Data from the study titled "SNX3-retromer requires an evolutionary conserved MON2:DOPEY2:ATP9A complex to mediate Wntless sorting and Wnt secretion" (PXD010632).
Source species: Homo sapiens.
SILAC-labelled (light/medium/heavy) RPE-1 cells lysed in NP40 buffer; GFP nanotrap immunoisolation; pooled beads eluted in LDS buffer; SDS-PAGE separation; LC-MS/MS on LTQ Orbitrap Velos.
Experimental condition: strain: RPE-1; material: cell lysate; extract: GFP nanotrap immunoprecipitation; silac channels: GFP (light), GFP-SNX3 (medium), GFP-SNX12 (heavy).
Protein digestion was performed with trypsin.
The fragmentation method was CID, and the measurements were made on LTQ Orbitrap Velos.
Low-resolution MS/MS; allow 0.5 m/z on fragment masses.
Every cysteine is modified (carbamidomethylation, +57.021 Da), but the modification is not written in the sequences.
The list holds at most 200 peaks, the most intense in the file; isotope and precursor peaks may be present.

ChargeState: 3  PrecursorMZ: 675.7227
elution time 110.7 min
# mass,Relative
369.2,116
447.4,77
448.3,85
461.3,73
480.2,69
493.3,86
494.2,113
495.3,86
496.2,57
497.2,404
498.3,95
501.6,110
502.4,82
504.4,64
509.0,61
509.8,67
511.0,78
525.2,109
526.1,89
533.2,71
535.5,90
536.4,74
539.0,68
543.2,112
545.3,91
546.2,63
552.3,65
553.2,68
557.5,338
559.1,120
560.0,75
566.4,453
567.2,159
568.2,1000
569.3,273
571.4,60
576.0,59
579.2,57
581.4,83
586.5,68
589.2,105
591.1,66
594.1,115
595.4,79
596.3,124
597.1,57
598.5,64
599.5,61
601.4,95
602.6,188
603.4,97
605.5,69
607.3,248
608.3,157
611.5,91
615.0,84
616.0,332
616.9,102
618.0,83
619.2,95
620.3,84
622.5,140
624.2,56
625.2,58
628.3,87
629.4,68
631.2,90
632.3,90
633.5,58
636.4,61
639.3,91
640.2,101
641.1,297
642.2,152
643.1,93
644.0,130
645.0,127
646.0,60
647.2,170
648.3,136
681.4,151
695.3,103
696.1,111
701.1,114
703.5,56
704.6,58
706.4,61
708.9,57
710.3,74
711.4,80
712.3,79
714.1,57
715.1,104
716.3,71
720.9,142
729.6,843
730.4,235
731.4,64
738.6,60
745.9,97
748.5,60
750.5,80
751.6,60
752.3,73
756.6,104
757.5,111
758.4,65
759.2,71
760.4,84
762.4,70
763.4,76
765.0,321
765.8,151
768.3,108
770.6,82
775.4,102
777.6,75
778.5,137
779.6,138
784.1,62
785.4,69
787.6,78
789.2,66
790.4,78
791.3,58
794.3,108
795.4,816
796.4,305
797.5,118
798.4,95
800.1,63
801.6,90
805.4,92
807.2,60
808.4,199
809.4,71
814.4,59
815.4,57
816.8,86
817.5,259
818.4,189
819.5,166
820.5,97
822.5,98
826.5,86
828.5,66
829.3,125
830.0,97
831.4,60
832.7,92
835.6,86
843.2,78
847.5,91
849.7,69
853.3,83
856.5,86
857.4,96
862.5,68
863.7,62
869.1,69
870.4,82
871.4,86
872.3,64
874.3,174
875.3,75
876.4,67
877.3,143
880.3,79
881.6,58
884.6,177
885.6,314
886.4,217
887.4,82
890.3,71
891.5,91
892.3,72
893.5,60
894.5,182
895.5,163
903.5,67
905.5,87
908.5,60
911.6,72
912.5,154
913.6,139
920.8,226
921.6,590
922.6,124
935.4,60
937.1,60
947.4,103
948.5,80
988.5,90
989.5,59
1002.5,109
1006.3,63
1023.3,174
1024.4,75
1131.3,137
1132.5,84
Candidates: {"ALTAHLPLGQEVNLAQLAR[+10.0083]": "very strong, 99%"}
Chemical formula: C83[13C]6H151N23[15N]4O26; Explained intensity: 28%; Bonds covered: 12 of 18; Protein match: Peroxisomal ATPase PEX6 (PEX6, Q13608); Protein positions: 607-625; Species: Homo sapiens; Residues the ladder does not order: A1-T3, A4-H5, P7-G9, A18-R19
Peaks accounted for:
ion	m/z
y3	369.2
y4	497.2
y5	568.2
y6	681.4
y7	795.4
y8	894.5
y16++	870.4
b5	494.2
b6	607.3
b9	874.3
b10	1002.5
b11++	566.4
b12++	616.0
b14++	729.6
b15++	765.0
b17++	885.6
b11-H2O++ or y15+++	557.5
y4 isotope	498.3
y5 isotope	569.3
y7 isotope	796.4
b9 isotope	875.3